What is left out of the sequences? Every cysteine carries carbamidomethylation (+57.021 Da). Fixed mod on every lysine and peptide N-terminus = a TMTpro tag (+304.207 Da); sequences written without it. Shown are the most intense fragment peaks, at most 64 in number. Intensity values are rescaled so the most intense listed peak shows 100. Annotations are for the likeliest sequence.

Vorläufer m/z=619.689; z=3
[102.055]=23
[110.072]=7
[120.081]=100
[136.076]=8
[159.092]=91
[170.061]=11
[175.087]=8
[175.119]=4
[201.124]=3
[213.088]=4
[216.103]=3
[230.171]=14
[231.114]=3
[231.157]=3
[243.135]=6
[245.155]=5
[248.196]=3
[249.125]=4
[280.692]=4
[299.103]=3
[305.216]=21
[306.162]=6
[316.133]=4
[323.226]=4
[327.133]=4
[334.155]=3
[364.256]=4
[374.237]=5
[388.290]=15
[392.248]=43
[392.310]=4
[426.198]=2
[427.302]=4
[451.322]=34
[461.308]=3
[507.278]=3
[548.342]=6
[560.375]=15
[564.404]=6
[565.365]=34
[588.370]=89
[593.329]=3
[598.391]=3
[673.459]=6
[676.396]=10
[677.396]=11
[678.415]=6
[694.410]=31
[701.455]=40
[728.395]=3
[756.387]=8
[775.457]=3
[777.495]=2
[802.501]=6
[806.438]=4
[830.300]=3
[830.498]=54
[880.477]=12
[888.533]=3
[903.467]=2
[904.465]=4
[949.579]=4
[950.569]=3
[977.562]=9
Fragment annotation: y1 = 451.322 | y2 = 565.365 | y3 = 694.410 | b1 = 392.248 | b3 = 588.370 | b4 = 701.455 | b5 = 830.498 | b6 = 977.562 | y2-17 = 548.342 | y3-18 = 676.396 | a1 = 364.256 | a2 = 461.308 | a3 = 560.375 | a4 = 673.459 | a5 = 802.501 | int. IE = 243.135 | int. FW-28 = 306.162 | int. WE = 316.133 | int. FW = 334.155 | E immonium = 102.055 | F immonium = 120.081 | W immonium = 159.092 | intact tag = 305.216
Likeliest peptide: SPVIEFWENK (prob. 99%)
Mods: only the fixed ones
Calculated mass: 1856.0329 Da
Share of listed intensity explained: 75%
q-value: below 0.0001
Organism: Mus musculus
Observed mass: 1856.045 Da
Residues whose order the peaks leave open: P2-V3

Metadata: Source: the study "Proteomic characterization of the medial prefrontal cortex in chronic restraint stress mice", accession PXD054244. Organism of origin: Mus musculus. Sample conditions: material: medial prefrontal cortex. Digestion of the proteins employed trypsin. Data were collected on Orbitrap Fusion Lumos.